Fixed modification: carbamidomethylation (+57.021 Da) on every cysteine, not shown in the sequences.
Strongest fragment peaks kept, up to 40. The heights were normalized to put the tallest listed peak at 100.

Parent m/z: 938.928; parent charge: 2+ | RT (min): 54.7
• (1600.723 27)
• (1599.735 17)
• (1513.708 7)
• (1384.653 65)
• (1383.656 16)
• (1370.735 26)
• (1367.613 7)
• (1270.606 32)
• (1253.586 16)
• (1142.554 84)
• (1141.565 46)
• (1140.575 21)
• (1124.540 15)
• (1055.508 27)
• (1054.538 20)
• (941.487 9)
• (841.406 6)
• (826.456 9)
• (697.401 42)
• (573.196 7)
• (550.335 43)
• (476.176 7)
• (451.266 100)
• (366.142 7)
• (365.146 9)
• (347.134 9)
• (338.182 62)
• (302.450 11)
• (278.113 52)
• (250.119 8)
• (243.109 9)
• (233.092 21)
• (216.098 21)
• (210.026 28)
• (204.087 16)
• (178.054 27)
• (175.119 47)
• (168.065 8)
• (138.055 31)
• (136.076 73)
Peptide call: YNSQNQSNN[+0.9840]Q[+0.9840]FVLYR
Confidence in the match: 45%
Other candidates: YNSQNQ[+0.9840]SNNQ[+0.9840]FVLYR (confidence 40%); YNSQNQSN[+0.9840]NQ[+0.9840]FVLYR (confidence 5%)
Species: Homo sapiens | Neutral mass: 1875.841 Da
Annotated peaks (best match): 175.119 y1 +R; 338.182 y2 +Y; 451.266 y3 +L; 550.335 y4 +V; 697.401 y5 +F; 826.456 y6 +Q[+0.9840]; 1055.508 y8 +NN[+0.9840]; 1142.554 y9 +S; 1270.606 y10 +Q; 1384.653 y11 +N; 1599.735 y13 +SQ; 278.113 b2 +YN; 365.146 b3 +S; 1124.540 y9-H2O; 1253.586 y10-NH3; 1367.613 y11-NH3; 347.134 b3-H2O; 476.176 b4-NH3; 250.119 a2; 216.098 internal SQ; 243.109 internal QN; 136.076 imm(Y)

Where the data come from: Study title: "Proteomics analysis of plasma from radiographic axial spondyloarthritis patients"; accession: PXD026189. The analysed material came from Homo sapiens. Conditions of this sample: material: depleted plasma; treatment: adalimumab; clinical group: axial spondyloarthritis, responder. Proteins were digested with trypsin. Spectrometer: Q Exactive HF.